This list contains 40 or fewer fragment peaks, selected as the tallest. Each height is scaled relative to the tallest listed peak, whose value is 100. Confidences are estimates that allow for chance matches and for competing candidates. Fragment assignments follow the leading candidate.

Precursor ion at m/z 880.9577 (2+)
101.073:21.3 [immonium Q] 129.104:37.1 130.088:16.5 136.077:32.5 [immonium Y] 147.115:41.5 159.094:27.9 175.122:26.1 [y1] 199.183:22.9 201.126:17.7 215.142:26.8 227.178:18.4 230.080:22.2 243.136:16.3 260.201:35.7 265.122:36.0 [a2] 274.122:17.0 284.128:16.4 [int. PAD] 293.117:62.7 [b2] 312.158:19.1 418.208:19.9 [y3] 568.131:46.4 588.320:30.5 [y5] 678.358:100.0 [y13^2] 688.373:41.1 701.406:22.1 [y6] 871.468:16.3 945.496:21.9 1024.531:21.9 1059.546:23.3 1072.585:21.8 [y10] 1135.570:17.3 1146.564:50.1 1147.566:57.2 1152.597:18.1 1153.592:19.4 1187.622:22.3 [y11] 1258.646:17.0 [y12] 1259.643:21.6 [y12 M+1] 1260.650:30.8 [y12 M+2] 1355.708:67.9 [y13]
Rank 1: EYLPADGNSLLAVQDR [99%]
Mods: none
Molecular formula: C76H121N21O27
Backbone bonds with an ion: 9 of 15
Residues the ladder does not order: E1-Y2, G7-L10, A12-V13, Q14-D15

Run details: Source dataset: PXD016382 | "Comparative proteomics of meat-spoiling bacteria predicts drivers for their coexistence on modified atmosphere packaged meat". Recorded for this sample: material: bacterial cells; medium: meat simulation medium; time: exponential growth phase. Digestion enzyme: trypsin. Data were collected with HCD fragmentation on Q Exactive HF-X.